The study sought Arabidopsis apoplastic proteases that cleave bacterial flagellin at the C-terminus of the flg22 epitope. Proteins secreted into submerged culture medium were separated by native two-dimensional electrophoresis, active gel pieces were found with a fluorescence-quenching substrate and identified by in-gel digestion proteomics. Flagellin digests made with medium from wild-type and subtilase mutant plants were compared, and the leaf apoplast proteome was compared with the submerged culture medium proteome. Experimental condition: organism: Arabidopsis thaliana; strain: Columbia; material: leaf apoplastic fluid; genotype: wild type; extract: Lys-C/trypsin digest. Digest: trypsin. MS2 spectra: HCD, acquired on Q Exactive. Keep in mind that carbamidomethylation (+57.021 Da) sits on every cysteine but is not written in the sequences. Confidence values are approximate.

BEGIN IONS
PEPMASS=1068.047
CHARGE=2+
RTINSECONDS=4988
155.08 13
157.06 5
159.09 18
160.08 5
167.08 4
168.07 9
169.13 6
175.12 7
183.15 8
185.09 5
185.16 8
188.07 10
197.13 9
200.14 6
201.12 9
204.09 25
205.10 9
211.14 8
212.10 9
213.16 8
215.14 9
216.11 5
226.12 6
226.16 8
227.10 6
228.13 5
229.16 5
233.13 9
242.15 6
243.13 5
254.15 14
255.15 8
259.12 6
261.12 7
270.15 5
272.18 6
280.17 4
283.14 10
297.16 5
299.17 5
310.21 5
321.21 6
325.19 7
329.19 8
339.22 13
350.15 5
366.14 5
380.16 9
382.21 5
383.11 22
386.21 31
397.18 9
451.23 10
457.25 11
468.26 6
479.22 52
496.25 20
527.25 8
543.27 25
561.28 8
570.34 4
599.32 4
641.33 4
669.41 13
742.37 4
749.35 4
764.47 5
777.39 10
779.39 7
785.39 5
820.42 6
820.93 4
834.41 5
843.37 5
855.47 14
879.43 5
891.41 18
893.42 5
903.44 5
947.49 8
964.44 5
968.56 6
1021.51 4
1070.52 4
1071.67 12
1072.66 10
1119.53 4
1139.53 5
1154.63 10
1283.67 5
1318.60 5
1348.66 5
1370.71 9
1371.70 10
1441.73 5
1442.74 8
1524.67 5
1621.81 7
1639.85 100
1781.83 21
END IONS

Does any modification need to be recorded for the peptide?
The answer is no.

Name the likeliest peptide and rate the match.
1. AGNPGVPTASEWIADVLAPGGR - 0.98

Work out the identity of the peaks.
175.12 -> y(1), 386.21 -> y(4), 457.25 -> y(5), 570.34 -> y(6), 669.41 -> y(7), 855.47 -> y(9), 968.56 -> y(10), 1154.63 -> y(11), 1283.67 -> y(12), 1370.71 -> y(13), 1441.73 -> y(14), 1639.85 -> y(16), 820.42 -> y(16)(2+), 397.18 -> b(5), 496.25 -> b(6), 1621.81 -> y(16)-H2O, 380.16 -> b(5)-NH3, 479.22 -> b(6)-NH3, 834.41 -> b(10)-H2O, 964.44 -> b(11)-NH3, 468.26 -> a(6), 212.10 -> internal PGG, 226.12 -> internal APG, 254.15 -> internal PGV, 270.15 -> internal PTA, 283.14 -> internal APGG, 159.09 -> W immonium, 1442.74 -> y(14) iso1

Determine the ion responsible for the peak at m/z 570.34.
Identity of m/z 570.34: y(6) - the last 6 residues (LAPGGR), charge 1+.

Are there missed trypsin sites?
Zero.